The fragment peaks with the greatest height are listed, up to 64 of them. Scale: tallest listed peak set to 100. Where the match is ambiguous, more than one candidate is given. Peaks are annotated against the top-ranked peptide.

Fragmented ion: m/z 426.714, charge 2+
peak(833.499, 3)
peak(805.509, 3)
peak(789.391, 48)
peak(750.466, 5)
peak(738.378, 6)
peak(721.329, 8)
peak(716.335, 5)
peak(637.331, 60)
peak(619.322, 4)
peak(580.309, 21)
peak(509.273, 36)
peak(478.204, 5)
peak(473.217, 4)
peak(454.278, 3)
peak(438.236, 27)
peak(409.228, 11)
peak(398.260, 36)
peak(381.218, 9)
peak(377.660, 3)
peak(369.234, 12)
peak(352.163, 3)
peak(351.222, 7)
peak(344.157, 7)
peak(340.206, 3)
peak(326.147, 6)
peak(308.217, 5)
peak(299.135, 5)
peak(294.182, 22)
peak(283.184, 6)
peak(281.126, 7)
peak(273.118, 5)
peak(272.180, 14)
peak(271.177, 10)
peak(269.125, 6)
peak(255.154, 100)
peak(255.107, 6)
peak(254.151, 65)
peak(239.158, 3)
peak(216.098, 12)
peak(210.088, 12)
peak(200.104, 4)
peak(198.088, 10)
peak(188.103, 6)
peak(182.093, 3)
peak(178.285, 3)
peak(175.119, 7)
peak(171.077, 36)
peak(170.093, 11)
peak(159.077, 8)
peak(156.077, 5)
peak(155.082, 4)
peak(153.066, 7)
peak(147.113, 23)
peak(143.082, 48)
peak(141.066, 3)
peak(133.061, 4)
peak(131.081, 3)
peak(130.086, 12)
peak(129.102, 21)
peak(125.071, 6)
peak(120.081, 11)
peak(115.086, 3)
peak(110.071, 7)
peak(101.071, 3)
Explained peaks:
immonium F 120.081
y1-H2O 129.102
y1-NH3 130.086
y1 147.113
a2 188.103
b2-H2O 198.088
int GAA 200.104
b2 216.098
b3-H2O 255.107
b3 273.118
y2 294.182
b4-H2O 326.147
b4 344.157
y3 381.218
y4 438.236
y5 509.273
y6 580.309
y7-H2O 619.322
y7 637.331
y8 738.378
Peptide: (+57.02)-GTGAAGSFK
ID confidence: moderate, 80%
Could also be: another sequence or form, very weak, 20%
Neutral mass: 851.413 Da

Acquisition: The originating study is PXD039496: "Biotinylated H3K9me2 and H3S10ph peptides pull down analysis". Taxon: Mus musculus. Sample details: strain: EGFP-SSC cell line; material: spermatogonial stem cell lysate; treatment: H3K9me2 peptide bait; time: 48 h differentiation co-culture; extract: biotin-streptavidin peptide pull-down, on-bead digest. Digestion protease: trypsin. The mass spectrometer was Orbitrap Fusion Lumos. Processing: isotope clusters collapsed and converted to charge 1; other peaks left as measured.